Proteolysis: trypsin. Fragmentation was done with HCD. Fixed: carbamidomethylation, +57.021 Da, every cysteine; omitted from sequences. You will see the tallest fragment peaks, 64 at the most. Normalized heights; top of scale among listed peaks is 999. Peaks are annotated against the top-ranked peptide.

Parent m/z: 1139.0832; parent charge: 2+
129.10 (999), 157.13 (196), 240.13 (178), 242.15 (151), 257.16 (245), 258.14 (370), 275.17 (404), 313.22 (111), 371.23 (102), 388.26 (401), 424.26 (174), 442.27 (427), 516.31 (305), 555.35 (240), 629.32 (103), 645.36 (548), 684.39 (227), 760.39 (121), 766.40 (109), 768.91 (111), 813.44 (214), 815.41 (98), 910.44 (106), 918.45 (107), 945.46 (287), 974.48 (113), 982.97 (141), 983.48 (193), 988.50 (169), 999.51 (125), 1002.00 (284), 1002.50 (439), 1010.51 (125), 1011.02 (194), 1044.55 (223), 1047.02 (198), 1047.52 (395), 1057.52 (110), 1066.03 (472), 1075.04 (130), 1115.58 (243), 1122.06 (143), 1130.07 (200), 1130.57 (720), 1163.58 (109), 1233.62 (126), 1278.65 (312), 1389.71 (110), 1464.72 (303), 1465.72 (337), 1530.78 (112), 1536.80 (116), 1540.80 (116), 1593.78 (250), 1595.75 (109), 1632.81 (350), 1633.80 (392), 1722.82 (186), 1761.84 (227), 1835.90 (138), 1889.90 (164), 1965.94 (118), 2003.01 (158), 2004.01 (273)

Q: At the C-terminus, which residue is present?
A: K, that is, lysine.

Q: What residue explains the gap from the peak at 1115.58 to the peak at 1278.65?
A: A difference of 163.07 is observed; it matches tyrosine (Y), residue mass 163.06.

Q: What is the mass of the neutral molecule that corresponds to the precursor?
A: 2276.152 Da = 2 × (m/z − 1.00728).

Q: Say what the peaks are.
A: 129.10 is y1-H2O, 157.13 is a2, 242.15 is internal QL, 257.16 is y2-H2O, 258.14 is y2-NH3, 275.17 is y2, 313.22 is b3, 371.23 is y3-NH3, 388.26 is y3, 424.26 is b4-H2O, 442.27 is b4, 516.31 is y4, 555.35 is b5, 645.36 is y5, 684.39 is b6, 760.39 is y6, 813.44 is b7, 918.45 is y14 2+, 945.46 is b15 2+, 982.97 is y15 2+, 983.48 is y15 2+ 13C, 999.51 is b8, 1002.00 is b16 2+, 1002.50 is b16 2+ 13C, 1044.55 is y8, 1047.02 is y16 2+, 1047.52 is y16 2+ 13C, 1057.52 is b17-NH3 2+, 1066.03 is b17 2+, 1115.58 is y9, 1130.07 is p-H2O 2+, 1130.57 is p-NH3 2+, 1233.62 is b10, 1278.65 is y10, 1389.71 is b11, 1464.72 is y11, 1465.72 is y11 13C, 1593.78 is y12, 1632.81 is b13, 1722.82 is y13, 1761.84 is b14, 1835.90 is y14, 1889.90 is b15, 2003.01 is b16, 2004.01 is b16 13C

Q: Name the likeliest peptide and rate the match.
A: AIKELEEWYARQDEQLQK
Match confidence: 0.99

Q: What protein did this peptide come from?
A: Clathrin light chain A (CLTA, P09496), residues 139 to 156.